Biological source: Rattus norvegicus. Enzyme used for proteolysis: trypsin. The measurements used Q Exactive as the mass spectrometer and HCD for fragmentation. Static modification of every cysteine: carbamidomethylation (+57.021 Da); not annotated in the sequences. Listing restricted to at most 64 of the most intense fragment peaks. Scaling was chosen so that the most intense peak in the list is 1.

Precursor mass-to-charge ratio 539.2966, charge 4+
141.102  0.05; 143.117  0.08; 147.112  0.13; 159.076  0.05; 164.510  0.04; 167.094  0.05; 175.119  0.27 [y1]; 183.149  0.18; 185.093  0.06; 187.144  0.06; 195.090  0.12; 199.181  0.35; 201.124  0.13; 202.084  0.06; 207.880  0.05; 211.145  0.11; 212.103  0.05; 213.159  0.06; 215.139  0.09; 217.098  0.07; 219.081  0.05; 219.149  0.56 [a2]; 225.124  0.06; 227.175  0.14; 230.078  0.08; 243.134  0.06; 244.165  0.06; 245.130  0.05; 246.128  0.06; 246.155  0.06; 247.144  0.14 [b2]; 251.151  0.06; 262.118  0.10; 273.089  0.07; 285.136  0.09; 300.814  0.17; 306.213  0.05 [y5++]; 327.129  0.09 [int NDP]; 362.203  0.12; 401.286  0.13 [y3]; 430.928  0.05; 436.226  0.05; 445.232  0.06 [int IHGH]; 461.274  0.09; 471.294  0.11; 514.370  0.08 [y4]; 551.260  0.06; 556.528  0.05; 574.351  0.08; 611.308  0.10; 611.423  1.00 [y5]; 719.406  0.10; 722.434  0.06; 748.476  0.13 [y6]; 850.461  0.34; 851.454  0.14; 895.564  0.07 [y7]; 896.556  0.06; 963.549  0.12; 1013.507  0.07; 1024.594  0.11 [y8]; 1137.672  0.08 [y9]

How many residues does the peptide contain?
Residue count: 18.

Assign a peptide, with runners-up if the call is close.
VFNDPIHGHIEFHPLLIR
Reliability: high, 99%
Other contenders: n/a

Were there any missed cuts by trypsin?
It has none.

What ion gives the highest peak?
What appears at m/z 611.423 is y5, namely the last 5 residues (PLLIR), charge 1+.

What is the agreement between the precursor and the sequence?
m/z calculated: 539.2956. Resulting error: +1.8 ppm.

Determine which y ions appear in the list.
y1, y3, y4, y5, y6, y7, y8 and y9.